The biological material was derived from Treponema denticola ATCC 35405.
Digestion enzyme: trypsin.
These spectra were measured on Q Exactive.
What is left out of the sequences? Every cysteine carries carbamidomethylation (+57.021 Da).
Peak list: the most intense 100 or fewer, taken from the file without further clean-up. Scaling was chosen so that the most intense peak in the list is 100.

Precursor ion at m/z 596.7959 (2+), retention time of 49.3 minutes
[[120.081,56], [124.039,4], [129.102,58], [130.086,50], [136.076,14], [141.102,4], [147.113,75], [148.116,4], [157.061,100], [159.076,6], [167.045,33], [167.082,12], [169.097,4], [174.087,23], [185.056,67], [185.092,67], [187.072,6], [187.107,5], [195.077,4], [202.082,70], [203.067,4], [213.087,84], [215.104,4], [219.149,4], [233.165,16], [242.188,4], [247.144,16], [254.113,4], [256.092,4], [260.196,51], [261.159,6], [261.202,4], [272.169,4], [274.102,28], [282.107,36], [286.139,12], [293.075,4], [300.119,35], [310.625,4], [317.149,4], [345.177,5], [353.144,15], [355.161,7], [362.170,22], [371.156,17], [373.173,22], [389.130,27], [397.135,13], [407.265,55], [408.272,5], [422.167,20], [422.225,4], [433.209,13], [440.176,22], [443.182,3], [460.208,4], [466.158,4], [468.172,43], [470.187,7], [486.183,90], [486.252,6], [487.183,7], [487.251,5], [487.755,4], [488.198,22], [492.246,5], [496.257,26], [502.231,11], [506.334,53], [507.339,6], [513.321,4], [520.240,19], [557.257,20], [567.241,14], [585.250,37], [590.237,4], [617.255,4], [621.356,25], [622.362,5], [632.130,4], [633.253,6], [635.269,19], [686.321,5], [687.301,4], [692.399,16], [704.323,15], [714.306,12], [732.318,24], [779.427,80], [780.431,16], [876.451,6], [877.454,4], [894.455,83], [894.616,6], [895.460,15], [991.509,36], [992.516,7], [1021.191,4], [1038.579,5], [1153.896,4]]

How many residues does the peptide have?
The peptide has 11 residues.

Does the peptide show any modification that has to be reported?
None to report.

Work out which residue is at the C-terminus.
Residue: lysine (K).

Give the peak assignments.
147.11: y1+, 260.20: y2+, 407.27: y3+, 506.33: y4+, 621.36: y5+, 692.40: y6+, 779.43: y7+, 894.46: y8+, 991.51: y9+, 496.26: y9++, 202.08: b2+, 129.10: y1-H2O+, 130.09: y1-NH3+, 242.19: y2-H2O+, 876.45: y8-H2O+, 185.06: b2-NH3+, 282.11: b3-NH3+, 397.14: b4-NH3+, 174.09: a2+, 159.08: internal SA, 185.09: internal PD-CO, 187.07: internal AD, 187.11: internal DV-CO, 203.07: internal DS, 213.09: internal PD, 215.10: internal DV, 219.15: internal VF-CO, 233.17: internal FI-CO, 247.14: internal VF, 256.09: internal DSA-H2O, 261.16: internal FI, 274.10: internal DSA, 286.14: internal ADV, 300.12: internal PDS, 362.17: internal DVF, 371.16: internal PDSA, 373.17: internal SADV, 389.13: internal DSAD, 433.21: internal ADVF, 486.18: internal PDSAD, 585.25: internal PDSADV, 120.08: imm F, 148.12: y1+ M+1, 261.20: y2+ M+1, 408.27: y3+ M+1, 487.18: internal PDSAD M+1, 507.34: y4+ M+1, 622.36: y5+ M+1, 780.43: y7+ M+1, 877.45: y8-H2O+ M+1, 895.46: y8+ M+1, 992.52: y9+ M+1

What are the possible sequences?
SNPDSADVFIK
Assignment confidence: very strong
Not ruled out: none

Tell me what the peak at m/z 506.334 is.
The annotation at m/z 506.334 is y4+, which stands for the last 4 residues (VFIK), charge 1+.

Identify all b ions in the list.
b2.

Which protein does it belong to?
Sodium/dicarboxylate symporter family protein (TDE_0130, Q73RF9), residues 204 to 214.

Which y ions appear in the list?
y1, y2, y3, y4, y5, y6, y7, y8 and y9.